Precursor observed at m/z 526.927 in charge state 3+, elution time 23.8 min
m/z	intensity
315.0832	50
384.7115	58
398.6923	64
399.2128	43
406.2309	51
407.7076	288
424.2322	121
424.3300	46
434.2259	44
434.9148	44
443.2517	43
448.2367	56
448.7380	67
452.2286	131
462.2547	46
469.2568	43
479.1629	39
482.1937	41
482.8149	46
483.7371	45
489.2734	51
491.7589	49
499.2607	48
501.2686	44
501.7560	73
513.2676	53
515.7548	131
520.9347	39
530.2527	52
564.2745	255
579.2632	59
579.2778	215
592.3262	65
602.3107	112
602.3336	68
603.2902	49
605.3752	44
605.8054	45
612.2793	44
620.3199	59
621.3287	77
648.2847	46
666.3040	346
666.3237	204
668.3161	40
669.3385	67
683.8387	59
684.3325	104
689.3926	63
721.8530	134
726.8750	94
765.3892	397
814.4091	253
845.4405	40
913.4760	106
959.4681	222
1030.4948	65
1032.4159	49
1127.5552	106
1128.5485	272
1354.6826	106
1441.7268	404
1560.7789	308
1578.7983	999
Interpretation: HSNIPAH(+57.02)VSPC(+57.02)FR (strong, 90%)
Molecular formula: C68H103N23O19S
Bond coverage: 8 of 12
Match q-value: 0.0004
Measured neutral mass: 1577.759 Da
What each peak is: 1441.7268: y12, 765.3892: y6, 666.3040: y5, 407.7076: b7++, 564.2745: y9++, 814.4091: b7, 959.4681: y7, 579.2778: y4, 452.2286: b4, 515.7548: y8++, 424.2322: a4, 602.3107: b6-H2O, 913.4760: b8, 1127.5552: y9, 1354.6826: y11, 669.3385: y11-NH3++, 592.3262: a6, 1030.4948: y8, 398.6923: b7-H2O++, 620.3199: b6, 448.2367: b8-H2O++, 603.2902: b6-NH3, 491.7589: b9-H2O++, 462.2547: internal PAH(+57.02)V, 648.2847: y5-H2O, 434.2259: b4-H2O, 520.9347: p-H2O+++

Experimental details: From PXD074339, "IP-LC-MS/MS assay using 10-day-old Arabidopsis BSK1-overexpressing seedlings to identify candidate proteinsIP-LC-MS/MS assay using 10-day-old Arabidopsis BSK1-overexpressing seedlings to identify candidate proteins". Biological source: Arabidopsis thaliana. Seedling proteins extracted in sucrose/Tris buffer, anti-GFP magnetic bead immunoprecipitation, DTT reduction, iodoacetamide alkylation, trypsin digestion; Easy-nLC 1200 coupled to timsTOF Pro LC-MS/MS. Sample details: material: seedlings; time: 10 days; extract: anti-GFP immunoprecipitation. Proteolysis: trypsin. The peptide ions were fragmented by CID; the mass spectrometer was timsTOF Pro.